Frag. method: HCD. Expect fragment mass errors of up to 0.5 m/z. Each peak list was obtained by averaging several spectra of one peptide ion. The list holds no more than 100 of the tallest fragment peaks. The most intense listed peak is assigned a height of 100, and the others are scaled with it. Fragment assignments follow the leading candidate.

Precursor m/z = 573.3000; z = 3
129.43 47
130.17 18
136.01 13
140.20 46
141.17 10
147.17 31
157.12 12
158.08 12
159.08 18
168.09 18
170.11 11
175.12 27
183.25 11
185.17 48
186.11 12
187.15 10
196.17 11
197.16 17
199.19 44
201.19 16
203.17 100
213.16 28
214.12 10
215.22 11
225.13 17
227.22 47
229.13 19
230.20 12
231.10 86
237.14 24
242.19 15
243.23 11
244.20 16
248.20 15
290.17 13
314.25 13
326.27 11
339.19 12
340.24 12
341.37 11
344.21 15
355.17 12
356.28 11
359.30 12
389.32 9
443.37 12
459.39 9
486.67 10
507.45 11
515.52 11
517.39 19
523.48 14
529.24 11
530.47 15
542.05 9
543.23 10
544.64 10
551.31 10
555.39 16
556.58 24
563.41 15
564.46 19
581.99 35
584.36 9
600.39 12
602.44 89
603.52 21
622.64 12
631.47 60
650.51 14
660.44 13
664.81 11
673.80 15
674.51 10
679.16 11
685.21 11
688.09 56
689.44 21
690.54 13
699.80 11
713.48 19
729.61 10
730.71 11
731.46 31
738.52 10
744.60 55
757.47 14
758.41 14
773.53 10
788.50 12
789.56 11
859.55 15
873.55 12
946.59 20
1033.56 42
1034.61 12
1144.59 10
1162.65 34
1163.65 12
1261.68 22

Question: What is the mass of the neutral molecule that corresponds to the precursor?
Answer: 1716.878 Da; that is (m/z − 1.00728) times 3.

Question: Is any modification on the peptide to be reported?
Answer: No modification to report.

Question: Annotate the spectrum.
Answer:
mz,ion
147.17,y1 +K
248.20,y2 +T
602.44,y5 +PEQ
731.46,y6 +E
946.59,y8 +SK
1033.56,y9 +S
517.39,y9^2
1162.65,y10 +E
581.99,y10^2
1261.68,y11 +V
631.47,y11^2
688.09,y12^2 +L
744.60,y13^2 +I
231.10,b2 +TE
344.21,b3 +I
130.17,y1-NH3
359.30,y3-NH3
584.36,y5-H2O
213.16,b2-H2O
326.27,b3-H2O
203.17,a2
859.55,y7 or b8
603.52,y5 M+1
1034.61,y9 M+1
1163.65,y10 M+1

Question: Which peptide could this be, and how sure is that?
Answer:
- TEILVESSKEPEQTK (very high)

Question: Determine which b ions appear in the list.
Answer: b2 and b3.

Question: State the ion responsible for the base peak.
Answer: You are looking at a2 at m/z 203.17, which corresponds to the first 2 residues (TE), charge 1+, minus CO.

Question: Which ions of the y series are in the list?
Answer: y1, y2, y5, y6, y8, y9, y10, y11, y12 and y13.